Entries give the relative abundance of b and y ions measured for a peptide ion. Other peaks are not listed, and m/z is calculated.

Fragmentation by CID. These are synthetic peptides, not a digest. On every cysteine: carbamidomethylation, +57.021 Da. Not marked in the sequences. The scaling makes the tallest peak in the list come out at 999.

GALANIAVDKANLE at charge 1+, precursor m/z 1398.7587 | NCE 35
```text
540.31 30 [b6]
574.32 120 [y5]
611.35 30 [b7]
689.35 160 [y6]
710.42 130 [b8]
788.41 100 [y7]
825.45 110 [b9]
859.45 140 [y8]
953.54 70 [b10]
972.54 60 [y9]
1024.58 579 [b11]
1086.58 80 [y10]
1138.62 400 [b12]
1157.62 60 [y11]
1251.71 999 [b13]
1270.70 50 [y12]
```

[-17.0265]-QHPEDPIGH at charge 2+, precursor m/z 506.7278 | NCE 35
```text
156.08 40 [y1]
213.10 130 [y2]
249.10 559 [b2]
326.18 10 [y3]
344.14 10 [b6²⁺]
346.15 30 [b3]
382.68 240 [y7²⁺]
400.68 10 [b7²⁺]
423.24 529 [y4]
429.19 10 [b8²⁺]
451.21 10 [y8²⁺]
475.19 120 [b4]
538.26 100 [y5]
590.22 549 [b5]
667.30 170 [y6]
687.27 20 [b6]
764.36 999 [y7]
800.36 130 [b7]
857.38 130 [b8]
```

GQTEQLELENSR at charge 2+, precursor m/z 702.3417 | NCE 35
```text
262.15 150 [y2]
287.14 70 [b3]
376.19 500 [y3]
416.18 90 [b4]
430.73 10 [y7²⁺]
494.76 40 [y8²⁺]
505.24 869 [y4]
544.24 180 [b5]
559.28 30 [y9²⁺]
609.80 579 [y10²⁺]
618.32 999 [y5]
657.32 509 [b6]
747.36 979 [y6]
786.36 410 [b7]
860.45 669 [y7]
899.45 400 [b8]
988.51 480 [y8]
1028.49 390 [b9]
1117.55 320 [y9]
1142.53 170 [b10]
1218.60 370 [y10]
1229.56 70 [b11]
```

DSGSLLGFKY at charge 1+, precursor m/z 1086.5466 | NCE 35
```text
310.18 20 [y2]
457.24 90 [y3]
460.20 80 [b5]
514.27 450 [y4]
573.29 140 [b6]
627.35 400 [y5]
630.31 220 [b7]
740.43 230 [y6]
777.38 529 [b8]
827.47 70 [y7]
884.49 160 [y8]
905.47 340 [b9]
971.52 999 [y9]
```

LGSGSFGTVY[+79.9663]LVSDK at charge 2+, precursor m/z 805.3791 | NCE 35
```text
258.14 10 [b3]
262.14 40 [y2]
315.17 20 [b4]
349.17 370 [y3]
402.20 30 [b5]
448.24 130 [y4]
502.74 40 [y8²⁺]
531.25 240 [y9²⁺]
549.27 80 [b6]
561.32 190 [y5]
604.78 30 [y10²⁺]
606.29 20 [b7]
648.30 20 [y11²⁺]
676.81 50 [y12²⁺]
707.34 30 [b8]
720.33 130 [y13²⁺]
748.84 100 [y14²⁺]
903.42 320 [y7]
1004.47 330 [y8]
1049.43 40 [b10]
1061.49 999 [y9]
1162.52 50 [b11]
1208.56 420 [y10]
1261.59 160 [b12]
1295.59 130 [y11]
1348.62 40 [b13]
1352.61 80 [y12]
1463.65 60 [b14]
```

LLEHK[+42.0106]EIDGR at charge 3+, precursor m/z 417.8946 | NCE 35
```text
227.18 190 [b2]
230.63 10 [y4²⁺]
232.14 120 [y2]
332.19 10 [b5²⁺]
347.17 190 [y3]
356.22 10 [b3]
380.20 40 [y6²⁺]
396.72 150 [b6²⁺]
448.73 70 [y7²⁺]
453.26 70 [b7²⁺]
460.25 110 [y4]
493.28 20 [b4]
510.77 90 [b8²⁺]
513.25 999 [y8²⁺]
569.80 310 [y9²⁺]
589.29 20 [y5]
759.40 20 [y6]
792.43 70 [b6]
```

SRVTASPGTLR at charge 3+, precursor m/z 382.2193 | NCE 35
```text
272.17 999 [y5²⁺]
288.20 70 [y2]
301.67 310 [b6²⁺]
315.68 110 [y6²⁺]
350.19 40 [b7²⁺]
351.20 20 [y7²⁺]
389.25 20 [y3]
429.23 10 [b9²⁺]
446.27 110 [y4]
515.29 80 [b5]
543.32 200 [y5]
602.33 430 [b6]
```

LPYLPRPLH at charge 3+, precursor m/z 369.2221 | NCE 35
```text
156.08 20 [y1]
183.61 30 [y3²⁺]
211.14 30 [b2]
310.19 30 [y5²⁺]
374.21 20 [b3]
448.26 270 [y7²⁺]
475.79 20 [b8²⁺]
496.79 999 [y8²⁺]
619.37 60 [y5]
732.45 20 [y6]
```